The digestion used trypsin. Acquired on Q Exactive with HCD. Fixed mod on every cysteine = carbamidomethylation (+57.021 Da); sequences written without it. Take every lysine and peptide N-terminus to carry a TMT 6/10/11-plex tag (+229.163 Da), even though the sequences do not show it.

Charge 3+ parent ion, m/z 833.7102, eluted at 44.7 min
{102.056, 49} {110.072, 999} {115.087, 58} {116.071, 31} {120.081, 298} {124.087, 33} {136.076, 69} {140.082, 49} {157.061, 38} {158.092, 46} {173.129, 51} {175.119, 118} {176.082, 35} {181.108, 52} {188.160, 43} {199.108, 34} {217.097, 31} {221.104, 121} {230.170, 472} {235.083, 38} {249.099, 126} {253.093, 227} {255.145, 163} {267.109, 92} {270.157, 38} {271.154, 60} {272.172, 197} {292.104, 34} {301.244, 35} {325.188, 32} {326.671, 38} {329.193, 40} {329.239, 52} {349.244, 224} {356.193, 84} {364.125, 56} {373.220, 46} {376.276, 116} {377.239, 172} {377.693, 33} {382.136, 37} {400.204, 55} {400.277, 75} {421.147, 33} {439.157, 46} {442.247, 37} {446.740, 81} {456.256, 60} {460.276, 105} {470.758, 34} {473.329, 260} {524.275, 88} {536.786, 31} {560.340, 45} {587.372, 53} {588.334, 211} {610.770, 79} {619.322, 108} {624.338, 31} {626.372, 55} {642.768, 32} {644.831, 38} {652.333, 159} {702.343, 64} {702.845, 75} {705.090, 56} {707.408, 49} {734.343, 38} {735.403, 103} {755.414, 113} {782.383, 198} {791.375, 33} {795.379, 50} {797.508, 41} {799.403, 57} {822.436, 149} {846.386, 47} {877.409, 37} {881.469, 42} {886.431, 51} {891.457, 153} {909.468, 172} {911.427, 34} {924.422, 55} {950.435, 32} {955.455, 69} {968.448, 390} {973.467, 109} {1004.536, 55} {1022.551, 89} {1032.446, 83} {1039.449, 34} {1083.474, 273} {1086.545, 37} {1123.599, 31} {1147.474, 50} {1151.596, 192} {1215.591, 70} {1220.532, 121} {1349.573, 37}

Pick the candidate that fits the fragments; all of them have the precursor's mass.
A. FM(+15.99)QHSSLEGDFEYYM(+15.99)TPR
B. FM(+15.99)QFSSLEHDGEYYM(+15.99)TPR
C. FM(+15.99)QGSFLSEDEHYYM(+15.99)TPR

B

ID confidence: near certain
Annotation:
m/z 110.072: imm H
m/z 230.170: whole tag
m/z 968.448: y8-CH4SO
m/z 120.081: imm F
m/z 1083.474: y9-CH4SO
m/z 349.244: a1
m/z 588.334: b3-CH4SO
m/z 782.383: b4-NH3
m/z 272.172: y2
m/z 1151.596: b8-CH4SO
m/z 909.468: b6-CH4SO
m/z 377.239: b1
m/z 255.145: y2-NH3
m/z 652.333: b3
m/z 822.436: b5-CH4SO
m/z 1220.532: y10-CH4SO
m/z 175.119: y1
m/z 973.467: b6
m/z 619.322: y5-CH4SO
m/z 460.276: b2-CH4SO
m/z 735.403: b4-CH4SO
m/z 1022.551: b7-CH4SO
m/z 524.275: b2
m/z 356.193: y3-NH3
m/z 1032.446: y8
m/z 610.770: y10-CH4SO++
m/z 1215.591: b8
m/z 136.076: imm Y
m/z 955.455: b6-H2O
m/z 456.256: y4-CH4SO
m/z 799.403: b4
m/z 364.125: int(EHD-H2O)
m/z 886.431: b5
m/z 1147.474: y9
m/z 102.056: imm E
m/z 846.386: y6
m/z 158.092: y1-NH3
m/z 439.157: int(EHDG)
m/z 373.220: y3
m/z 734.343: b10++
m/z 1349.573: y11-CH4SO
m/z 382.136: int(EHD)
m/z 1086.545: b7
m/z 911.427: y7-CH4SO
m/z 642.768: y10++
m/z 624.338: a3